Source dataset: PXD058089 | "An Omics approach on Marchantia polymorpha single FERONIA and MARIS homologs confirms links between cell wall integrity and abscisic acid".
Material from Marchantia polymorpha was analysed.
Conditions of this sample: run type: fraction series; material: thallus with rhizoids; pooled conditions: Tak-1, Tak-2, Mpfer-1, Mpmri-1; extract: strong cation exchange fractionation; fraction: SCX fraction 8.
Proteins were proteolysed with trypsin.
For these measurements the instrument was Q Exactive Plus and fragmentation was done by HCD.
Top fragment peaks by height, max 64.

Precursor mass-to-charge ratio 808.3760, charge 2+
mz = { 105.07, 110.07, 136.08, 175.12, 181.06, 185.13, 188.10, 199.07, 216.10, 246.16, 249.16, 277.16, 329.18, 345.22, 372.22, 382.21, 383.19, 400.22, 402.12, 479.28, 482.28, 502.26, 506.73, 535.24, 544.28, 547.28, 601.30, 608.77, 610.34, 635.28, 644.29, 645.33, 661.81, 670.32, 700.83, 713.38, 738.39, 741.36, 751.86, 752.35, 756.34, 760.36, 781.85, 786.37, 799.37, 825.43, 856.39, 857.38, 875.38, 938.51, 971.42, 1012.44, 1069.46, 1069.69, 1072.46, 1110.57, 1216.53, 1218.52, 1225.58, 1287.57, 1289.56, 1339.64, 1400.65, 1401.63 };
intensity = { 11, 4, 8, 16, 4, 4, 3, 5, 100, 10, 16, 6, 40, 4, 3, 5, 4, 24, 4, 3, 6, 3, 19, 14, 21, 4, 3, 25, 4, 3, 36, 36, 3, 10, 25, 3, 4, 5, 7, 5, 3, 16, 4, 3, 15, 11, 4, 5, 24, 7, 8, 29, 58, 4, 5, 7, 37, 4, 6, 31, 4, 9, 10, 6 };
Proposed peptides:
1) SQIAFGHDDTPNSAR - very strong, 99%
Elemental formula: C67H102N22O25; Precursor mass error: -0.7 ppm; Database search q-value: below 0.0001
Peaks accounted for: 110.07: immonium H; 175.12: y1; 185.13: int. IA; 188.10: a2; 199.07: b2-17; 216.10: b2; 246.16: y2; 329.18: b3; 372.22: a4; 382.21: b4-18; 383.19: b4-17; 400.22: b4; 506.73: y9^2; 535.24: y10^2; 544.28: y5; 547.28: b5; 608.77: y11^2; 635.28: y12-18^2; 644.29: y12^2; 645.33: y6; 700.83: y13^2; 713.38: a7; 741.36: b7; 756.34: y14-17^2; 760.36: y7; 799.37: prec-18^2; 856.39: b8; 875.38: y8; 971.42: b9; 1012.44: y9; 1069.46: y10; 1216.53: y11; 1287.57: y12; 1400.65: y13
Probable co-eluting peptide: IYNDGDLSQQHVAR (2+, m/z 808.39): 277.16: b2; 345.22: y3; 482.28: y4; 610.34: y5; 738.39: y6; 825.43: y7; 938.51: y8; 1110.57: y10; 1339.64: y12